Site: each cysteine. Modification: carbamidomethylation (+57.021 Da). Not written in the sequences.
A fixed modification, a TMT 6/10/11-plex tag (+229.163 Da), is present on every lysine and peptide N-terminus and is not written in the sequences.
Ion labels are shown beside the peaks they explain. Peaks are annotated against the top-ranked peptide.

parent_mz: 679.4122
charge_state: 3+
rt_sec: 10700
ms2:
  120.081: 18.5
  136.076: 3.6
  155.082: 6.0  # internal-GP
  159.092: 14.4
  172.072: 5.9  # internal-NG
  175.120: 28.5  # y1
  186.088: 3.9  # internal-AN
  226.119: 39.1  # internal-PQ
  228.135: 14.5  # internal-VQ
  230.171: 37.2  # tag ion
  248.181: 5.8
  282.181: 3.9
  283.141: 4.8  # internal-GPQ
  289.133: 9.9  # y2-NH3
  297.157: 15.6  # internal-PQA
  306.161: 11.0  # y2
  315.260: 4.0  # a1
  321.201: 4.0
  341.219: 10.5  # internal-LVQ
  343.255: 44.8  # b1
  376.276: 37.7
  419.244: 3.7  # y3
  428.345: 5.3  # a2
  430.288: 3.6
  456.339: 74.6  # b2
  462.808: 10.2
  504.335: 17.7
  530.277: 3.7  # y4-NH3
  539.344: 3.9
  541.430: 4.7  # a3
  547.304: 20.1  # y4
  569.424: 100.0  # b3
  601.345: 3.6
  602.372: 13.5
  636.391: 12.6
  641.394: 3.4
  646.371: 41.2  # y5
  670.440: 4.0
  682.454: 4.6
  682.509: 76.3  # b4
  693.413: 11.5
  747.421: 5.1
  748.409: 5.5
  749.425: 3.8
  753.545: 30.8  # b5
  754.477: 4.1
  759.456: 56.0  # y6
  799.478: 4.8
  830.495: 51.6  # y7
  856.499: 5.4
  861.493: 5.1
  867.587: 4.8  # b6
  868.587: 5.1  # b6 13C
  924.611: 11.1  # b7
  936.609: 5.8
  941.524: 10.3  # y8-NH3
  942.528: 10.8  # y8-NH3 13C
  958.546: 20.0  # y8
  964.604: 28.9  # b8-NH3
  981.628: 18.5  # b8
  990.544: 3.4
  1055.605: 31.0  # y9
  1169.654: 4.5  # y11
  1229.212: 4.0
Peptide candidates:
- LIILANGGPQALVQIMR 0.99
Monoisotopic mass: 2035.2179 Da; Bond coverage: 16 of 16; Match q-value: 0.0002; Source protein: Junction plakoglobin (JUP, P14923)

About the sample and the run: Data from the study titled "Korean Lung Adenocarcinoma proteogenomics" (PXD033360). Derived from Homo sapiens. Conditions of this sample: material: lung tissue; clinical group: never-smoker lung adenocarcinoma without EGFR or ALK alteration; extract: tryptic peptides, high-pH reversed-phase fraction, global proteome; fraction: 13. Digestion protease: trypsin. Spectra were recorded on Q Exactive using HCD fragmentation.